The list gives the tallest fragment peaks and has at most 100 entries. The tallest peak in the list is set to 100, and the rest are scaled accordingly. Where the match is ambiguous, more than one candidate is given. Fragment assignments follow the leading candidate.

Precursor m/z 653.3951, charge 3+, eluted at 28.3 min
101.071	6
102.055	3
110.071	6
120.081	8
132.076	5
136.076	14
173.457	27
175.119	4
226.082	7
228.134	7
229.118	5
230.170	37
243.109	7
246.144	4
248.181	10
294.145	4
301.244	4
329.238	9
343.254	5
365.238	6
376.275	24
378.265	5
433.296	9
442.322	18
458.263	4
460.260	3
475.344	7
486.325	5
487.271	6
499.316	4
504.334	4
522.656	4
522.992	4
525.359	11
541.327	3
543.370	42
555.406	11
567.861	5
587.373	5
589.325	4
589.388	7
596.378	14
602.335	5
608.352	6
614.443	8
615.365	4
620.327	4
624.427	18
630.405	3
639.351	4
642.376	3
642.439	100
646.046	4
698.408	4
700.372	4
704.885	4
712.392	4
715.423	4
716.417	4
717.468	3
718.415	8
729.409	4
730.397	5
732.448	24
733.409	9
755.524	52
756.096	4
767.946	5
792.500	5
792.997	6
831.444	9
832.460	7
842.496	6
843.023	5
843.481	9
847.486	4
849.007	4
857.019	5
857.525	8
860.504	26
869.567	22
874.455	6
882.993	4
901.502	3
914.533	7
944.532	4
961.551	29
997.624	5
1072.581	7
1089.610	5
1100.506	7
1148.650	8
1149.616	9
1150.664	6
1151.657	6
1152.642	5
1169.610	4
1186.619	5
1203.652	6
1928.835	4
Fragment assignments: y2 +NL at 246.14, y4 +K[+229.1629]E at 732.45, y5 +Q at 860.50, y6 +T at 961.55, y7 +Q at 1089.61, y8 +N at 1203.65, y8 2+ at 602.34, b1 +[+229.1629]-V at 329.24, b2 +L at 442.32, b3 +T at 543.37, b4 +V at 642.44, b5 +I at 755.52, b6 +N at 869.57, b7 +Q at 997.62, b10 2+ +TQK[+229.1629] at 792.50, b11 2+ +E at 857.02, y2-H2O at 228.13, y2-NH3 at 229.12, y4-NH3 at 715.42, y5-H2O at 842.50, y5-NH3 at 843.48, y6-NH3 at 944.53, y7-NH3 at 1072.58, y8-NH3 at 1186.62, b3-H2O at 525.36, b4-H2O at 624.43, a1 at 301.24, a4 at 614.44, internal NQ at 243.11, internal QK[+229.1629] at 486.33, internal TQK[+229.1629] at 587.37, internal QK[+229.1629]E at 615.37, internal TQK[+229.1629]E at 716.42, internal QK[+229.1629]EN at 729.41, immonium Q at 101.07, immonium E at 102.06, intact tag at 230.17, b10 2+ isotope at 793.00, b11 2+ isotope at 857.53
Best candidate: [+229.1629]-VLTVINQTQK[+229.1629]ENL
Certainty: 0.99
PTMs: a TMT 6/10/11-plex tag on the N-terminus and a TMT 6/10/11-plex tag on K10
Theoretical neutral mass: 1957.1614 Da
Precursor mass error: +1.1 ppm
Explained intensity: 58%
Cleavages seen: 11 of 12
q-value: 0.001
Protein match: Large ribosomal subunit protein uL29 (RPL35, P42766)
Position in protein: 57-69

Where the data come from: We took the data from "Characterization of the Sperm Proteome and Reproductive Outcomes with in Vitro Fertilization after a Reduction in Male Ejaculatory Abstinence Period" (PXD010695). Sample organism: Homo sapiens. Sample conditions: material: sperm from semen; clinical group: normal. Cleavage enzyme: trypsin. The fragmentation method was HCD, and the measurements were made on Orbitrap Fusion.